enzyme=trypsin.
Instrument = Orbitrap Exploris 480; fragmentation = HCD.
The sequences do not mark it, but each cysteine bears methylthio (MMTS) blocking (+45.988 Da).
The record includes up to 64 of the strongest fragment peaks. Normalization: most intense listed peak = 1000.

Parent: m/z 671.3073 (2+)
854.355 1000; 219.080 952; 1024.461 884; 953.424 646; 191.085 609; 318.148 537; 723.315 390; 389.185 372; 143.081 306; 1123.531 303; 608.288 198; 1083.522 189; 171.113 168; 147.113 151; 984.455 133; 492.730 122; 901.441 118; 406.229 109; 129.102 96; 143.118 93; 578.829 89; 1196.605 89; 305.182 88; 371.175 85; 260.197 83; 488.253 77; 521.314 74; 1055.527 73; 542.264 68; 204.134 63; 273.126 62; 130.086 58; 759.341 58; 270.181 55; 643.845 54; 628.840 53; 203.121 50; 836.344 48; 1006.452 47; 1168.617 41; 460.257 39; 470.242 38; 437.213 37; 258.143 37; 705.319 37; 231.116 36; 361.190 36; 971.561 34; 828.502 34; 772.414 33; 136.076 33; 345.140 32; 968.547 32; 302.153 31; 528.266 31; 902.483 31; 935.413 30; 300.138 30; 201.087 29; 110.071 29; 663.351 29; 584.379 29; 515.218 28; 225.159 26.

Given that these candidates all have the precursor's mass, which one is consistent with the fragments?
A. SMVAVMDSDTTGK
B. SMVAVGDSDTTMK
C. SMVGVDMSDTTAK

A, that is, SMVAVMDSDTTGK. Matching b and y ions: 14 for A, 9 for B and 5 for C.

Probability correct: 99%
What each peak is: {"y8": 854.36, "b2": 219.08, "y10": 1024.46, "y9": 953.42, "a2": 191.09, "b3": 318.15, "y7": 723.32, "b4": 389.19, "y11": 1123.53, "y6": 608.29, "int VA": 171.11, "y1": 147.11, "y4": 406.23, "y1-18": 129.10, "int VA-28": 143.12, "y3": 305.18, "b4-18": 371.18, "b5": 488.25, "y2": 204.13, "y1-17": 130.09, "int VAV": 270.18, "int MV-28": 203.12, "y8-18": 836.34, "y10-18": 1006.45, "a5": 460.26, "b5-18": 470.24, "int MV": 231.12, "a4": 361.19, "int MVA": 302.15, "y9-18": 935.41, "b3-18": 300.14}